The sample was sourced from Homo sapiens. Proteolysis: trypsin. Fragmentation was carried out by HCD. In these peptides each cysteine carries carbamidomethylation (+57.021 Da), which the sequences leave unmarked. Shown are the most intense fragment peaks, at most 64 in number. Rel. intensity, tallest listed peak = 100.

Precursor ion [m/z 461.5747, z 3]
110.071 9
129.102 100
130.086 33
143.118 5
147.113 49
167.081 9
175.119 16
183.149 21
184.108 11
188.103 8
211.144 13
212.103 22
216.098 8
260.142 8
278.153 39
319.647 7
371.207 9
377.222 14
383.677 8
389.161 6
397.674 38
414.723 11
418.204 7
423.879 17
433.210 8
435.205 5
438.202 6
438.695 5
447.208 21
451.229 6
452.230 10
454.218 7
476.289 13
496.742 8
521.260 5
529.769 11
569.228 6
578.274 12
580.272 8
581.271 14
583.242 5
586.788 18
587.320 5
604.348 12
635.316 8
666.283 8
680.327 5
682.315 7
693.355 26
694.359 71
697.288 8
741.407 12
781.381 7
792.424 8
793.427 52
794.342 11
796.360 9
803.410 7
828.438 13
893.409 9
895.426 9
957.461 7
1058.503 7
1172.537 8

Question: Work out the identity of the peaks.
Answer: 147.113 [y1 +K]; 278.153 [y2 +M]; 377.222 [y3 +V]; 476.289 [y4 +V]; 604.348 [y5 +Q]; 741.407 [y6 +H]; 371.207 [y6^2]; 828.438 [y7 +S]; 414.723 [y7^2]; 529.769 [y9^2 +TE]; 586.788 [y10^2 +N]; 635.316 [y11^2 +P]; 423.879 [y11^3]; 211.144 [b2 +LP]; 454.218 [b8^2]; 129.102 [y1-H2O]; 130.086 [y1-NH3]; 260.142 [y2-H2O]; 587.320 [y5-NH3]; 521.260 [y9-NH3^2]; 578.274 [y10-NH3^2]; 183.149 [a2]; 666.283 [internal PNTESH]; 110.071 [imm. H]

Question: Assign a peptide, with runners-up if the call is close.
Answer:
- LPNTESHQVVMK (prob. 0.99)